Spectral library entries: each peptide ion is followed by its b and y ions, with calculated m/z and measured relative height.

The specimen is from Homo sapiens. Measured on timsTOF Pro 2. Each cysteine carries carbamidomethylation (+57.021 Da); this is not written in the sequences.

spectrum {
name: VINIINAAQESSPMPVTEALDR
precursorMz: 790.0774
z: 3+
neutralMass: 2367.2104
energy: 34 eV
327.203 | 969 b3; 440.287 | 716 b4; 450.743 | 962 y8++; 474.267 | 410 y4; 553.371 | 373 b5; 564.790 | 842 y10++;
603.310 | 492 y5; 608.306 | 999 y11++; 667.414 | 395 b6; 704.357 | 693 y6; 803.426 | 425 y7; 809.488 | 567 b8;
900.479 | 902 y8; 937.547 | 425 b9; 1021.515 | 552 y19++; 1031.519 | 686 y9; 1066.589 | 418 b10; 1078.536 | 723 y20++;
1128.572 | 731 y10; 1153.621 | 753 b11; 1215.604 | 470 y11; 1240.653 | 380 b12; 1468.746 | 447 b14
}

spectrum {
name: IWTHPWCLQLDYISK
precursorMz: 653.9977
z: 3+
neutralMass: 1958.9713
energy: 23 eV
510.292 | 818 y4; 538.277 | 556 b4; 547.766 | 240 b8++; 611.795 | 625 b9++; 625.319 | 283 y5; 668.337 | 999 b10++;
711.858 | 582 y11++; 738.403 | 539 y6; 830.911 | 785 y13++; 863.924 | 278 b13++; 866.462 | 801 y7; 923.951 | 759 y14++;
979.546 | 534 y8; 981.440 | 828 b7; 1094.524 | 379 b8; 1139.577 | 684 y9
}

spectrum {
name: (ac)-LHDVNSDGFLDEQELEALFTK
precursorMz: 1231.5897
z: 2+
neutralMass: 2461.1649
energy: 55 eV
293.161 | 999 b2; 708.393 | 966 y6; 1027.448 | 475 b9; 1140.532 | 816 b10; 1322.647 | 682 y11; 1435.731 | 666 y12;
1512.660 | 641 b13; 1582.800 | 682 y13
}

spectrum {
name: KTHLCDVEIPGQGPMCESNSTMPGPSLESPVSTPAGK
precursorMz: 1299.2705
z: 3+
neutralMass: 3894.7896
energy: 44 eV
372.224 | 713 y4; 712.375 | 999 y15++; 843.457 | 297 y9; 983.461 | 616 b8; 1096.546 | 356 b9; 1171.514 | 427 b21++;
1378.678 | 340 b12; 1423.743 | 281 y15
}

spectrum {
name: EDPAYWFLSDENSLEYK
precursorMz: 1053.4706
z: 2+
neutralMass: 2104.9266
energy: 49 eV
413.167 | 844 b4; 576.230 | 792 b5; 753.378 | 732 y6; 762.309 | 999 b6; 882.420 | 723 y7; 997.447 | 500 y8;
1022.462 | 482 b8; 1084.479 | 680 y9; 1344.632 | 310 y11
}

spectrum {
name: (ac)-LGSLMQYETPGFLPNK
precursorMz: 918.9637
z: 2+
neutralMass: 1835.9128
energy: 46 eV
261.156 | 999 y2; 358.208 | 979 y3; 471.293 | 724 y4; 618.361 | 999 y5; 772.435 | 597 y7; 873.483 | 456 y8;
964.444 | 718 b8; 1002.525 | 127 y9; 1065.492 | 322 b9; 1165.589 | 134 y10
}

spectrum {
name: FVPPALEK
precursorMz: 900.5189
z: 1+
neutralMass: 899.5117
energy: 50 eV
247.144 | 831 b2; 460.277 | 566 y4; 654.382 | 969 y6; 753.451 | 343 y7; 754.413 | 999 b7
}

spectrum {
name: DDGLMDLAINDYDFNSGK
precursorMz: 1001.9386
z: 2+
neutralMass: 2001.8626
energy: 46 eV
288.083 | 191 b3; 405.209 | 573 y4; 532.207 | 426 b5; 760.318 | 999 b7; 830.368 | 391 y7; 831.355 | 990 b8;
944.439 | 730 b9; 945.395 | 695 y8; 1059.438 | 469 y9; 1172.522 | 348 y10; 1243.559 | 348 y11
}

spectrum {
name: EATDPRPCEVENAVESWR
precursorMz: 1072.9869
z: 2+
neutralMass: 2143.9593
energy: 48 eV
448.230 | 925 y3; 670.315 | 757 b6; 747.378 | 999 y6; 861.421 | 768 y7; 990.464 | 610 y8; 1475.658 | 820 y12
}